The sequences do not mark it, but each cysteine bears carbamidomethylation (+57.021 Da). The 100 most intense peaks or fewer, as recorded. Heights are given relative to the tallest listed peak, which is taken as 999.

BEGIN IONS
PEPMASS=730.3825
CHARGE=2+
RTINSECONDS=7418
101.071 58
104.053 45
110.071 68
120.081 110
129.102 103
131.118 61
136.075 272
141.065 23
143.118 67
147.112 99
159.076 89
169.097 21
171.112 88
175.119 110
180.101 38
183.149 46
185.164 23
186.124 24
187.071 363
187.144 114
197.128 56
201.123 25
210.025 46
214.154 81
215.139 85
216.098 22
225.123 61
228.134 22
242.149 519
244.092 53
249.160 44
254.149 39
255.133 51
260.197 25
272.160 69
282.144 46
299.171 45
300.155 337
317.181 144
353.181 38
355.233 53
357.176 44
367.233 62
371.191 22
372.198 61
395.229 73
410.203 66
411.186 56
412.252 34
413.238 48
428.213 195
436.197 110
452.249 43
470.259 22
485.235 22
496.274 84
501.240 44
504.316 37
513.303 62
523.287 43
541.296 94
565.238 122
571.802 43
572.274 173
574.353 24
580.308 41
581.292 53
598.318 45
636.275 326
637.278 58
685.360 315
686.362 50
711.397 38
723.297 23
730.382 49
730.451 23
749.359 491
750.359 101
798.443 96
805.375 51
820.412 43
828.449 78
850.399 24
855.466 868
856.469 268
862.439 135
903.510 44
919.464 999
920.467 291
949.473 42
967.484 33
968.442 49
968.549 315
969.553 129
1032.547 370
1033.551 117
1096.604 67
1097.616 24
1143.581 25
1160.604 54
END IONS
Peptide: GELQIGILAENM(+15.99)R
Probability: 0.99
PTMs: oxidation on M12
Precursor mass error: +0.3 ppm
Explained intensity: 78%
Bonds covered: 10 of 12
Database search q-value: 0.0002
Neutral mass: 1458.750 Da
Order not shown by the fragments: G1-E2, N11-M12
Peak labels:
y8 919.46
y8-CH4SO 855.47
internal-LQ 242.15
y6 749.36
y9 1032.55
b2 187.07
b3 300.16
y5 636.28
y6-CH4SO 685.36
y9-CH4SO 968.55
y8 M+1 920.47
y8-CH4SO M+1 856.47
b4 428.21
y5-CH4SO 572.27
y7 862.44
y9-CH4SO M+1 969.55
y4 565.24
y9 M+1 1033.55
y1 175.12
y3 436.20
y6 M+1 750.36
y7-CH4SO 798.44
b5 541.30
a2 159.08
internal-IG 171.11
internal-LQ-CO 214.15
a3 272.16
internal-IG-CO 143.12
y10-CH4SO 1096.60
b4-H2O 410.20
a5 513.30
y3-CH4SO 372.20
imm. Q 101.07
y5 M+1 637.28
b4-NH3 411.19
y10 1160.60
internal-EN 244.09
internal-LQI 355.23
b6-NH3 581.29
y6-CH4SO M+1 686.36
p 2+ 730.38
b3-H2O 282.14
imm. M 104.05
internal-QIG 299.17
b6 598.32
y4-CH4SO 501.24
b5-H2O 523.29
y10-H2O 2+ 571.80
b6-H2O 580.31
internal-ELQ-H2O 353.18
b7 711.40
internal-LQIG 412.25
y10-NH3 1143.58
y10-CH4SO M+1 1097.62
internal-EN-CO 216.10
internal-ELQ 371.19

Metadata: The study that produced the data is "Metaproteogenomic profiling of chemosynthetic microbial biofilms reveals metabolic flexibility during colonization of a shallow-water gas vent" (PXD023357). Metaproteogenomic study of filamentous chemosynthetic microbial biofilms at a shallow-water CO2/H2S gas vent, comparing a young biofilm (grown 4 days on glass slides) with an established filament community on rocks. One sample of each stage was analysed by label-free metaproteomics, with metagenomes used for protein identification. Sample conditions: organism: microbial mat metagenome (Epsilon- and Gammaproteobacteria); material: filamentous microbial biofilm; setting: shallow-water marine gas vent, about 3 m depth; extract: total protein, Laemmli buffer and urea, in-gel trypsin digest; method: label-free nanoLC-MS/MS, C18, Q Exactive HF, data-dependent acquisition. Protease for the digest: trypsin.